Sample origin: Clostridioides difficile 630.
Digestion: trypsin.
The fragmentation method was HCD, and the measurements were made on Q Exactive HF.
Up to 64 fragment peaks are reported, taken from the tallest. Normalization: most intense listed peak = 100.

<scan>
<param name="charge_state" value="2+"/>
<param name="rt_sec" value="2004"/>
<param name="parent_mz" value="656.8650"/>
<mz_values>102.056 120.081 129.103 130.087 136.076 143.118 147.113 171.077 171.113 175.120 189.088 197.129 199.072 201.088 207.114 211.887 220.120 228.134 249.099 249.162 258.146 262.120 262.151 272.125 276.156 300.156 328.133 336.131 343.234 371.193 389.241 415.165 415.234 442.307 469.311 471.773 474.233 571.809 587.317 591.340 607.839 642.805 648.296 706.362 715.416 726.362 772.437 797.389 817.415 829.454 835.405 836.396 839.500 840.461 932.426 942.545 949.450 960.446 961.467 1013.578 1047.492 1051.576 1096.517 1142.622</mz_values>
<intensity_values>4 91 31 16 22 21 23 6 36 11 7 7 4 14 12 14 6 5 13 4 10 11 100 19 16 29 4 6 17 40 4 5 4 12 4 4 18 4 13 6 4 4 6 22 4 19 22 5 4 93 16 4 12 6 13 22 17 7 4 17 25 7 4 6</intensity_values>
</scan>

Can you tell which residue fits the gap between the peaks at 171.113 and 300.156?
For a gap of 129.043, the match is glutamate (E), with residue mass 129.043.

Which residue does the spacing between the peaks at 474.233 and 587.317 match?
It works out to 113.084, which fits leucine or isoleucine (L/I) (residue mass 113.084).

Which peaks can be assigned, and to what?
m/z 262.151: y2+
m/z 829.454: y8+
m/z 371.193: b4+
m/z 171.113: b2+
m/z 300.156: b3+
m/z 772.437: y7+
m/z 942.545: y9+
m/z 143.118: a2+
m/z 272.125: AEA internal
m/z 474.233: y4+
m/z 1013.578: y10+
m/z 201.088: AE internal
m/z 587.317: y5+
m/z 839.500: b9+
m/z 175.120: y1+
m/z 1051.576: b11+
m/z 1142.622: y11+
m/z 228.134: IGG internal
m/z 415.234: y8++
m/z 102.056: imm E
m/z 471.773: y9++
m/z 715.416: y6+
m/z 571.809: y11++

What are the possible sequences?
VAEAIGGKIPDSR [high, 99%]
Further peaks fit a co-eluting peptide: ESFNEDTTIEK/2 at m/z 656.80, with y1+ 147.113, y2+ 276.156, y3+ 389.241, y5+ 591.340, y6+ 706.362, y7+ 835.405, y8+ 949.450, y9+ 1096.517